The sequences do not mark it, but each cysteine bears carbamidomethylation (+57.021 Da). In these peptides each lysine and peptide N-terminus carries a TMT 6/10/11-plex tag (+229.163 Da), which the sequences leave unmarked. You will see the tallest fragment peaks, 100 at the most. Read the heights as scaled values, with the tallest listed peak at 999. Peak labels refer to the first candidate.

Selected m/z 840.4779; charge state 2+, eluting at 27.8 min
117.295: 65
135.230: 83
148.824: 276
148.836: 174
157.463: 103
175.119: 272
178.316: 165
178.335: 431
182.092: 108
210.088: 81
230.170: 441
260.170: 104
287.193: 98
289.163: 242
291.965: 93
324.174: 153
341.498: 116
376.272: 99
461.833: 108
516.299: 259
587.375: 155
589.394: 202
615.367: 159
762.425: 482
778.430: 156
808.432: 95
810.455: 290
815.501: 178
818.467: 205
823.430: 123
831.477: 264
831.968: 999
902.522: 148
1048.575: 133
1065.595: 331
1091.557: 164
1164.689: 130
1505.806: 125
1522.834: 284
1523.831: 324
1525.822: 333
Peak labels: 175.12 [y1 +R]; 589.39 [y3 +KG]; 815.50 [y5 +PE]; 902.52 [y6 +S]; 1065.60 [y7 +Y]; 287.19 [b1 +G]; 516.30 [b3 +TQ]; 615.37 [b4 +V]; 778.43 [b5 +Y]; 1091.56 [b8 +SPE]; 1048.58 [y7-NH3]; 587.38 [a4]; 831.48 [precursor-H2O++]; 831.97 [precursor-NH3++]; 230.17 [intact tag]
Assignment: GTQVYSPEKGR
Match confidence: 99%
Modifications: only the fixed ones | Calculated mass: 1678.9408 Da | Precursor error: +0.3 ppm | Share of listed intensity explained: 45% | Taxon: Homo sapiens | Measured neutral mass: 1678.941 Da

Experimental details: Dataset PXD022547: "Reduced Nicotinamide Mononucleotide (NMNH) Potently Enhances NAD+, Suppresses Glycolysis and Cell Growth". Sample organism: Homo sapiens. Experimental condition: material: cultured cells. For digestion, trypsin was used. Fragmentation: HCD; instrument: Orbitrap Fusion Lumos.